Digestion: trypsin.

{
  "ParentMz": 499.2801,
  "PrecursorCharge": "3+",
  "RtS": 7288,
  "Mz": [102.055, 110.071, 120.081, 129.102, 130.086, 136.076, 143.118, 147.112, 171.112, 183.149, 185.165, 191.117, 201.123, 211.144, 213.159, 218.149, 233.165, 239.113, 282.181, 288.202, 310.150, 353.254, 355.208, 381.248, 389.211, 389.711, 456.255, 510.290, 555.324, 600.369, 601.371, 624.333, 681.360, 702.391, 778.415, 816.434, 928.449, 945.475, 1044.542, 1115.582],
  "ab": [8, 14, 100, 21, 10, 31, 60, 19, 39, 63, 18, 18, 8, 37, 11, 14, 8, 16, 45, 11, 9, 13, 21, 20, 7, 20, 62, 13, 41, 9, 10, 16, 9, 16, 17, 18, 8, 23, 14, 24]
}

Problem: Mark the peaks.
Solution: y(1) 147.112; y(2) 218.149; y(3) 355.208; y(4) 456.255; y(5) 555.324; y(6) 702.391; y(7) 816.434; y(8) 945.475; y(9) 1044.542; y(10) 1115.582; b(2) 171.112; b(4) 381.248; y(1)-18 129.102; y(1)-17 130.086; y(2)-17 201.123; y(8)-17 928.449; a(2) 143.118; a(4) 353.254; internal PL-28 183.149; internal PL 211.144; internal TH 239.113; internal APL 282.181; internal THA 310.150; internal PLAVE 510.290; internal PLAVEN 624.333; E immonium 102.055; H immonium 110.071; F immonium 120.081

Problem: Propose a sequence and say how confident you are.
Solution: VAPLAVENFVTHAK
Match confidence: 99%

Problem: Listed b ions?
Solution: b2 and b4.